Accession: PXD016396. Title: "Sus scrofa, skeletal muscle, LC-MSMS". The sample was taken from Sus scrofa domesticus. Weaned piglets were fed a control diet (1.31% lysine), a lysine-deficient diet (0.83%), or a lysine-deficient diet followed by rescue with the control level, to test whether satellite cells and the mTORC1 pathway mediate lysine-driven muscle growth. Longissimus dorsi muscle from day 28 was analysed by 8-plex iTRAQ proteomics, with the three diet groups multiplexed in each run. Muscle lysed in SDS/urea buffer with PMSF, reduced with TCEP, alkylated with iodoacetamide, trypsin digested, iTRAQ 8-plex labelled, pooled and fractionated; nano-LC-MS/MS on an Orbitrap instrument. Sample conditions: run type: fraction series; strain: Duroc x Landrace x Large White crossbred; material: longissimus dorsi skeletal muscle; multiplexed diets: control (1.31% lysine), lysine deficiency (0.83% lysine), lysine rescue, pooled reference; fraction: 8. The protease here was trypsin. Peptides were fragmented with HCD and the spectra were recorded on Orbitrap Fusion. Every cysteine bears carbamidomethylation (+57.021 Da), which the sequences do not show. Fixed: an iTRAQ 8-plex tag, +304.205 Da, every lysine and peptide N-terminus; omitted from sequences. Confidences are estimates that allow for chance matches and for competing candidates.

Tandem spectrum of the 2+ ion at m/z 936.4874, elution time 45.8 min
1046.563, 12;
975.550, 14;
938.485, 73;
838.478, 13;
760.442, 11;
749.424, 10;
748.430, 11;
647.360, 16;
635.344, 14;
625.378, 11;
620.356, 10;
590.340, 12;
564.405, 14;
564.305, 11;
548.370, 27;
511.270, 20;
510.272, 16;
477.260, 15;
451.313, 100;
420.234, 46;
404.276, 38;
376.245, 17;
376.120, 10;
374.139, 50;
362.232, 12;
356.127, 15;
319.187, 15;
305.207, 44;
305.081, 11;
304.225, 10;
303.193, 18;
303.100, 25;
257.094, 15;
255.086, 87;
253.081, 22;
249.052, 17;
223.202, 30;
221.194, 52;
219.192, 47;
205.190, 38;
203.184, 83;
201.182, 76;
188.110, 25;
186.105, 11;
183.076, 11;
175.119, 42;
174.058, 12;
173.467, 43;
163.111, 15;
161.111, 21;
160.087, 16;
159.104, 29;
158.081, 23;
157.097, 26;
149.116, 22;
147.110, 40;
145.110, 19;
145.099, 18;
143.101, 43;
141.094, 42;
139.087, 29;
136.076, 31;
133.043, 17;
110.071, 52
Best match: VCALMSCASHK, probability 0.50 or none of these, probability 0.50
Neutral mass: 1870.960 Da
Peak assignments: 451.313 y(1); 110.071 imm H; 305.207 cleaved tag; 404.276 b(1); 133.043 imm C(cam); 635.344 b(3); 564.305 b(2); 748.430 b(4)